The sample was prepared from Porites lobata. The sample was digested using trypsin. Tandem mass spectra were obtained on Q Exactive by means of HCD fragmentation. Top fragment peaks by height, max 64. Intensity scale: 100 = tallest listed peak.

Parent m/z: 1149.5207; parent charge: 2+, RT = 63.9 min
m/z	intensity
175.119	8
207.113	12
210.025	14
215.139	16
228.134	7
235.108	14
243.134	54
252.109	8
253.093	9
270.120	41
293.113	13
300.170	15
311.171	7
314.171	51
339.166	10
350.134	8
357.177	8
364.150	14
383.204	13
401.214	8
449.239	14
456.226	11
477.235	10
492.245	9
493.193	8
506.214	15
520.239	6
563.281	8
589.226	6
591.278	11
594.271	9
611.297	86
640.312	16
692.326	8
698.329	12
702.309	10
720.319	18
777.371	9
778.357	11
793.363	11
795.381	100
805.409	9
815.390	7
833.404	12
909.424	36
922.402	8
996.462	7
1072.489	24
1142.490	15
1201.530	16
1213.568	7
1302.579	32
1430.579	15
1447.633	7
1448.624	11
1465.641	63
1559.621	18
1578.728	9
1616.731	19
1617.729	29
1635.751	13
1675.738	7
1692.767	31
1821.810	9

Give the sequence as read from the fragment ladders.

A neutral mass of 2297.027 Da follows from the precursor at m/z 1149.5207 with charge 2+.

y ions: C-terminus first, starting mass water plus a proton (19.018):
y2 270.120: +251.102 = possibly H + N
y3 383.204: +113.084 = L/I
y5 611.297: +228.093 = possibly D + L/I, or E + V, or M + P, or N + N
y6 698.329: +87.032 = S
y7 795.381: +97.052 = P
y8 909.424: +114.043 = N
y9 1072.489: +163.065 = Y
y10 1201.530: +129.041 = E
y11 1302.579: +101.049 = T
y12 1465.641: +163.062 = Y
y13 1578.728: +113.087 = L/I
y14 1635.751: +57.023 = G
y15 1692.767: +57.016 = G
y16 1821.810: +129.043 = E
Going from the last y ion to the whole peptide (MH+): 476.22 = an unread stretch

b ladder, starting at 1.007 for a proton, read from the N-terminus:
b2 243.134: +242.127 = possibly E + L/I, or K + N
b3 314.171: +71.037 = A
b4 477.235: +163.064 = Y
b(n) 720.319: +243.084 = possibly D + Q, or E + N, or G + W
b(n) 833.404: +113.085 = L/I
b(n) 996.462: +163.058 = Y

Result: {242.127}AYEGGLYTEYNPS{228.093}L{251.102}, incomplete where a mass is shown. L = Leu or Ile.

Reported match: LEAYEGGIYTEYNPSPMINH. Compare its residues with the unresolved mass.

The gap of 242.127 is LE, calculated 242.127.
The gap of 228.093 is PM, calculated 228.093.
The gap of 251.102 is NH, calculated 251.102.
Total: 2297.031 Da calculated, 2297.027 Da from the precursor.

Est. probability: 0.99
Peak assignments:
207.11 int. AY-CO
215.14 a2
228.13 int. IN
235.11 int. AY
243.13 b2
252.11 y2-H2O
253.09 y2-NH3
270.12 y2
293.11 int. YE
314.17 b3
350.13 int. YEG
357.18 int. EGGI
364.15 int. EAY
383.20 y3
449.24 a4
456.23 int. PMIN
477.24 b4
493.19 int. EAYE
594.27 y5-NH3
611.30 y5
640.31 int. PSPMIN
692.33 a7
698.33 y6
702.31 b7-H2O
720.32 b7
777.37 y7-H2O
778.36 y7-NH3
795.38 y7
805.41 a8
815.39 b8-H2O
833.40 b8
909.42 y8
996.46 b9
1072.49 y9
1201.53 y10
1302.58 y11
1447.63 y12-H2O
1448.62 y12-NH3
1465.64 y12
1578.73 y13
1617.73 y14-H2O
1635.75 y14
1675.74 y15-NH3
1692.77 y15
1821.81 y16